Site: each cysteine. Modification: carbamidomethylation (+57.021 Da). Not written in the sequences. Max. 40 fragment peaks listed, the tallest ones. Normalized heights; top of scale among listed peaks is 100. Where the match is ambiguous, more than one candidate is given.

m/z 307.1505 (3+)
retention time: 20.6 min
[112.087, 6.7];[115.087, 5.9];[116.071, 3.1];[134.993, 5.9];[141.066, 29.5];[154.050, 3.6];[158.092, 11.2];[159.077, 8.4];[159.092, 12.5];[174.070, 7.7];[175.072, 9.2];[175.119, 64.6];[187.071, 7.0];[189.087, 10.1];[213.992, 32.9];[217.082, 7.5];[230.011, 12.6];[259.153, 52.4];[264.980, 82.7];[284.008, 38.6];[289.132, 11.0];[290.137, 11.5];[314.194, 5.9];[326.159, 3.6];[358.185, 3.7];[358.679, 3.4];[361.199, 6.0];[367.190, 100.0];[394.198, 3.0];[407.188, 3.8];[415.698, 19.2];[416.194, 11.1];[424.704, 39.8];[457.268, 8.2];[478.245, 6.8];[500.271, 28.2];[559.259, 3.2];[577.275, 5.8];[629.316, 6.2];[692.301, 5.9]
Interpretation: ADSEWRR
P(correct): 98%
Calculated mass: 918.4308 Da | Explained intensity: 57% | Bond coverage: 4 of 6 | Measured neutral mass: 918.430 Da | Residues whose order the peaks leave open: S3-E4, W5-R6
Annotation:
| m/z | ion |
|---|---|
| 175.119 | y1 |
| 259.153 | y3(2+) |
| 367.190 | y5(2+) |
| 424.704 | y6(2+) |
| 187.071 | b2 |
| 158.092 | y1-NH3 |
| 314.194 | y2-NH3 |
| 500.271 | y3-NH3 |
| 629.316 | y4-NH3 |
| 358.185 | y5-H2O(2+) |
| 358.679 | y5-NH3(2+) |
| 415.698 | y6-H2O(2+) |
| 416.194 | y6-NH3(2+) |
| 159.077 | a2 |
| 189.087 | internal SE-CO |
| 217.082 | internal SE |
| 559.259 | internal SEWR |
| 112.087 | R-NH3 immonium |
| 159.092 | W immonium |

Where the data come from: Organism(s): Homo sapiens. Fragmentation used: HCD.